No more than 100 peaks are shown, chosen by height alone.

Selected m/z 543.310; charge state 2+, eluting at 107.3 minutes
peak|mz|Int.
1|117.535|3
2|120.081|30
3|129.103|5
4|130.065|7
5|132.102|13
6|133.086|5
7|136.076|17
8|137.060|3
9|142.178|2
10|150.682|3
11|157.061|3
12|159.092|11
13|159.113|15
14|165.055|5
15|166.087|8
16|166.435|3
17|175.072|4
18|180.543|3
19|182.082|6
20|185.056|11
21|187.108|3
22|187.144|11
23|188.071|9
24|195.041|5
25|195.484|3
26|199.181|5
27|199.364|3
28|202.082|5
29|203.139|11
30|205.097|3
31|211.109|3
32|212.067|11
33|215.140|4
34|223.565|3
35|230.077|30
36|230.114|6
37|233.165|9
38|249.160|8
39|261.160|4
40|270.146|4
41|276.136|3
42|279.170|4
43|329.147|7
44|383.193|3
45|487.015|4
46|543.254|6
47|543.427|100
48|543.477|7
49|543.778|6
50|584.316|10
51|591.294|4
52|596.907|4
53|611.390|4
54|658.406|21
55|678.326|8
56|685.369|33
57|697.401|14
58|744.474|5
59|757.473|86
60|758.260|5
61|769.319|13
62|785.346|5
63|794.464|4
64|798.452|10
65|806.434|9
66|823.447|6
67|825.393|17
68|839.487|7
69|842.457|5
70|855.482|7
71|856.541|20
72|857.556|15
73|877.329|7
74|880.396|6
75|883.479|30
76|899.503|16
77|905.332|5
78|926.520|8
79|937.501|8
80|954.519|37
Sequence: DNVVRIWAL
Estimated probability: 0.99
Modified residues: none; Formula: C50H80N14O13; Matched intensity: 37%; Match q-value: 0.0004; Protein match: WD repeat-containing protein 44 (WDR44, Q5JSH3); Measured neutral mass: 1084.605 Da
Labelled peaks: [(132.102, "y_1"), (159.092, "Imm-W"), (202.082, "a_2"), (203.139, "y_2"), (212.067, "b_2-H2O"), (230.077, "b_2"), (329.147, "b_3"), (584.316, "b_5"), (658.406, "y_5"), (697.401, "b_6"), (757.473, "y_6"), (855.482, "a_7"), (856.541, "y_7"), (883.479, "b_7"), (926.520, "a_8"), (954.519, "b_8")]

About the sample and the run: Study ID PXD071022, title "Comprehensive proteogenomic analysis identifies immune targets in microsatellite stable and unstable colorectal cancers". This one is from Homo sapiens. The sample: material: primary tumor tissue (colon); clinical group: colorectal adenocarcinoma; extract: HLA class I peptides (W6/32 immunoprecipitation). Prep note: protease digestion skipped. Data acquired on Orbitrap Ascend.